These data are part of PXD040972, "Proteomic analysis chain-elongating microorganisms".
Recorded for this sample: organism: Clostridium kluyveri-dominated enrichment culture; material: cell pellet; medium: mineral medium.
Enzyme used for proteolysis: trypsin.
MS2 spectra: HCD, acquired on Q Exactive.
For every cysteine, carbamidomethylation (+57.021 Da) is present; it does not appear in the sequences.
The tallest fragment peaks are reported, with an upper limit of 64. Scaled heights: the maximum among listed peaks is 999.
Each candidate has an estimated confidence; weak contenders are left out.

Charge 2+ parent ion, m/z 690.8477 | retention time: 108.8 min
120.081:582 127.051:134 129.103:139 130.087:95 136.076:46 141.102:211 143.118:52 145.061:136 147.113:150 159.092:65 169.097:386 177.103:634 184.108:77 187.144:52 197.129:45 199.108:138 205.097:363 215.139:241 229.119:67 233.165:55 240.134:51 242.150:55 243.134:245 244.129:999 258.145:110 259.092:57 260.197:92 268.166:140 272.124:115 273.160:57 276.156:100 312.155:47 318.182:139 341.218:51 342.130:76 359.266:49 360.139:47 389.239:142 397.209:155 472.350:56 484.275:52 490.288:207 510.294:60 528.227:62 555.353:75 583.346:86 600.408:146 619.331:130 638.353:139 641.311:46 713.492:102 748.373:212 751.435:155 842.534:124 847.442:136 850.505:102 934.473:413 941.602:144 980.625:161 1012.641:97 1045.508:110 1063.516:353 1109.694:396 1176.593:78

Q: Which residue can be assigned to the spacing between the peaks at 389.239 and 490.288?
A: The step is 101.049; threonine (T) has residue mass 101.048 and matches it.

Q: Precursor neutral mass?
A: Subtract 1.00728 from the m/z and multiply the result by 2: 1379.681 Da.

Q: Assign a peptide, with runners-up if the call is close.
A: GFIESVEETLEK - secure, 99%

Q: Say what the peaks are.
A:
immonium F 120.08
y1-H2O 129.10
y1-NH3 130.09
y1 147.11
a2 177.10
b2 205.10
y2-H2O 258.15
y2 276.16
b3 318.18
internal EET-H2O 342.13
internal EET 360.14
y3 389.24
y4 490.29
y5 619.33
y6 748.37
y7 847.44
y8 934.47
y9-H2O 1045.51
y9 1063.52
y10 1176.59

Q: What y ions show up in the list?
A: y1, y2, y3, y4, y5, y6, y7, y8, y9 and y10.

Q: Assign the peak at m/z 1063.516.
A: The ion at m/z 1063.516 is y9, corresponding to the last 9 residues (ESVEETLEK), charge 1+.

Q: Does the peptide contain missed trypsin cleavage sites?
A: Zero.

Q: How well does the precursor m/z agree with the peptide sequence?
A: Calc. m/z 690.8483, error -0.9 ppm.